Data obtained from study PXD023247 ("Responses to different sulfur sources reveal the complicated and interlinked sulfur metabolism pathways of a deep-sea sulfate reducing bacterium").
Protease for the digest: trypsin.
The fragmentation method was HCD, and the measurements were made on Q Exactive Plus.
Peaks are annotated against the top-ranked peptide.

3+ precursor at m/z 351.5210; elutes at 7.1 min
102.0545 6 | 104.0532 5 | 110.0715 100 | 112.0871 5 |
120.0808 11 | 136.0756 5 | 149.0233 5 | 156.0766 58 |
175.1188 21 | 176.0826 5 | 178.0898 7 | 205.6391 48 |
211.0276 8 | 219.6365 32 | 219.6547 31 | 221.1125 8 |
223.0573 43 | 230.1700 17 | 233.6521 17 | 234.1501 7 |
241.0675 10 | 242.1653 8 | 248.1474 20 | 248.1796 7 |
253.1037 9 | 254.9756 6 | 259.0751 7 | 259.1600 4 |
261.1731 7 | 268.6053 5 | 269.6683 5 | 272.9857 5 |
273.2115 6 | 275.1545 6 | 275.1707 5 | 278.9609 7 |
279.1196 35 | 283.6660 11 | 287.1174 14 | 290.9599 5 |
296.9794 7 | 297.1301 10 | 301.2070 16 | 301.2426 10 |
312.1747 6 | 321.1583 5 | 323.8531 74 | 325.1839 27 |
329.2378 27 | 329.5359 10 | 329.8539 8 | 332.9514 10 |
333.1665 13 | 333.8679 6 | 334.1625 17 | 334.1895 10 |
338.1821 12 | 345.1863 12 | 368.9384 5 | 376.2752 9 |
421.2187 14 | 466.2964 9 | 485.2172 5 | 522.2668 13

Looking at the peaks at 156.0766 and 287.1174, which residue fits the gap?
It works out to 131.0408, which fits methionine (M) (residue mass 131.0405).

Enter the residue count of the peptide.
8 residues in total.

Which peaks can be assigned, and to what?
m/z 104.0532: immonium M
m/z 110.0715: immonium H
m/z 156.0766: y(1)
m/z 219.6365: b(2)(2+)
m/z 230.1700: intact tag
m/z 248.1474: b(3)(2+)
m/z 273.2115: a(1)
m/z 283.6660: b(4)(2+)
m/z 287.1174: y(2)
m/z 301.2070: b(1)
m/z 325.1839: b(5)-H2O(2+)
m/z 334.1895: b(5)(2+)

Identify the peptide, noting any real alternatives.
[+229.1629]-AHGATVMH
Conf.: 0.99
Other candidates: none

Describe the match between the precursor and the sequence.
Expected m/z 351.5218; deviation -2.3 ppm.

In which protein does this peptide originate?
Formate dehydrogenase-N subunit alpha (fdnG, A0ABX6NIA5), residues 242 to 249.

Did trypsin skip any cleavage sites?
The peptide contains none.